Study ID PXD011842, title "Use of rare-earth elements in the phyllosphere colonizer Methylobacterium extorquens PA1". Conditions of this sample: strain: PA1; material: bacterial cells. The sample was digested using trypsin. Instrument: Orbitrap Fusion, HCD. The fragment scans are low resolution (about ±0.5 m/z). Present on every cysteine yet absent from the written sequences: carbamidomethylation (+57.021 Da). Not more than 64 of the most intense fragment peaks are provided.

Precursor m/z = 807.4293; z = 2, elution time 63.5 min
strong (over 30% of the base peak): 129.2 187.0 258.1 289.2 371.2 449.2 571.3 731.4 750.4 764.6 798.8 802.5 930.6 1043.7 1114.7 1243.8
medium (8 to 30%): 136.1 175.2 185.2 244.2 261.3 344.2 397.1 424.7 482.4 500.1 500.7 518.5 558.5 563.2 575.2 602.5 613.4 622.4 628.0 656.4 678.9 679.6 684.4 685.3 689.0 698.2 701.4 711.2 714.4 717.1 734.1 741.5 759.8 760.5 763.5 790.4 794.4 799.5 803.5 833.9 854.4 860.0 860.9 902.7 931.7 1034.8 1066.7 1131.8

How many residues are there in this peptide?
The peptide is 15 residues long.

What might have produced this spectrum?
1) DAAIEALKAEIAENR (99%)

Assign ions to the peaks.
- y7, 802.5
- y8, 930.6
- b3, 258.1
- y11, 1243.8
- y9, 1043.7
- y10, 1114.7
- b2, 187.0
- y2, 289.2
- precursor-H2O++, 798.8
- y6, 731.4
- b6, 571.3
- y14++, 750.4
- b4, 371.2
- b7, 684.4
- y11++, 622.4
- y7 M+1, 803.5
- y1, 175.2
- a7, 656.4
- y8 M+1, 931.7
- y5, 602.5
- y6-NH3 or y13++, 714.4
- b5-H2O, 482.4
- y12++, 678.9

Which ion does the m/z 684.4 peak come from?
Peak at m/z 684.4, assigned b7: the first 7 residues (DAAIEAL), charge 1+.

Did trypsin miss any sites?
Total missed: 1 (after K8).

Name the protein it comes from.
Protein translocase subunit SecA (secA, A0AAX3WM38), residues 549 to 563; it is shared, with other genes numbering 1.

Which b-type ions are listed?
b2, b3, b4, b6 and b7.